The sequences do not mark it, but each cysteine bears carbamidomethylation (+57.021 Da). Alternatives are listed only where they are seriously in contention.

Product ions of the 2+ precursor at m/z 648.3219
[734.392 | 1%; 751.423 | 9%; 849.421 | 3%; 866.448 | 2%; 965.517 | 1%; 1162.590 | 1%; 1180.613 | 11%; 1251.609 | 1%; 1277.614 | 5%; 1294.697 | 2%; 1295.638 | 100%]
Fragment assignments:
ion	m/z
y6	751.423
y7	866.448
y8	965.517
y10	1180.613
y6-NH3	734.392
y7-NH3	849.421
y10-H2O	1162.590
parent	1295.638
Top candidate: DNTVDSGIYRR
Confidence: fairly high
Mods: none | Chemical formula: C53H86N18O20 | Intensity explained: 94% | Bond coverage: 4 of 10 | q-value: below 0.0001 | Protein match: T9SS C-terminal target domain-containing protein (D1632_14900, A0A3M7L9F9) | Residues: 118-128 | Species: Chryseobacterium nematophagum | Order not fixed by the main ion series: N2-T3, S6-R11

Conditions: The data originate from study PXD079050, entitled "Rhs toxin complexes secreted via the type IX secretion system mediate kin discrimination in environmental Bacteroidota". Sample from Chryseobacterium nematophagum. Recorded for this sample: material: culture supernatant (secreted proteins); genotype: wild type; time: overnight culture; extract: TCA precipitation. The enzyme used for digestion was trypsin. The instrument used was timsTOF HT.